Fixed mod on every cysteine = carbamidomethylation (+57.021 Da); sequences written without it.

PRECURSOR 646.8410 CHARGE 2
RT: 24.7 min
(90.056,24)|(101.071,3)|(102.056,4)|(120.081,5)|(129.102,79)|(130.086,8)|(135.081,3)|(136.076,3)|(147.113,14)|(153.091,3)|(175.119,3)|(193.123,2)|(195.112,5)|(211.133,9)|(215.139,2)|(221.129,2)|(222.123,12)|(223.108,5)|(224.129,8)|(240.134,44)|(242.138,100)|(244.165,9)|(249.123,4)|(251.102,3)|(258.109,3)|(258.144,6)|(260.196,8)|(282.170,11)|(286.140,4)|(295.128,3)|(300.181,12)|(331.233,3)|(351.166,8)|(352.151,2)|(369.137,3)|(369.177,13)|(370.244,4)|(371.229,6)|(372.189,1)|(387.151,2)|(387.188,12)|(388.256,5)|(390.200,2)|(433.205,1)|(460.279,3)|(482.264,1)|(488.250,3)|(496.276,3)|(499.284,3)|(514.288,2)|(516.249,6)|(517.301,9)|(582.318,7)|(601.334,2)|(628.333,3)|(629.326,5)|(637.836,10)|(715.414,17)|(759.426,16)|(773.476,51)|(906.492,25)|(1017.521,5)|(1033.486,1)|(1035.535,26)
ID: EKEFLEEQLK (confident)
Elemental formula: C58H93N13O20; Precursor error: +1.1 ppm; Bond coverage: 8 of 9; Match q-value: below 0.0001; Taxon: Myxococcus xanthus; Measured neutral mass: 1291.667 Da; Order not fixed by the main ion series: L5-E6
Identified fragments:
147.113 y1
260.196 y2
388.256 y3
517.301 y4
759.426 y6
906.492 y7
1035.535 y8
582.318 y9++
258.144 b2
387.188 b3
1033.486 b8
129.102 y1-H2O
130.086 y1-NH3
370.244 y3-H2O
371.229 y3-NH3
499.284 y4-H2O
628.333 y5-H2O
1017.521 y8-H2O
240.134 b2-H2O
369.177 b3-H2O
516.249 b4-H2O
629.326 b5-H2O
102.056 a1
637.836 precursor-H2O++
369.137 int EEQ-H2O
372.189 int EFL-H2O
387.151 int EEQ
390.200 int EFL
101.071 imm. Q
120.081 imm. F

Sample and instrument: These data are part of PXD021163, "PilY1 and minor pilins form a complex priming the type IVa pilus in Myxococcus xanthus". Sample organism: Myxococcus xanthus DK 1622. Sample details: strain: DK1622 derivative. Digested with trypsin. The instrument used was Q Exactive.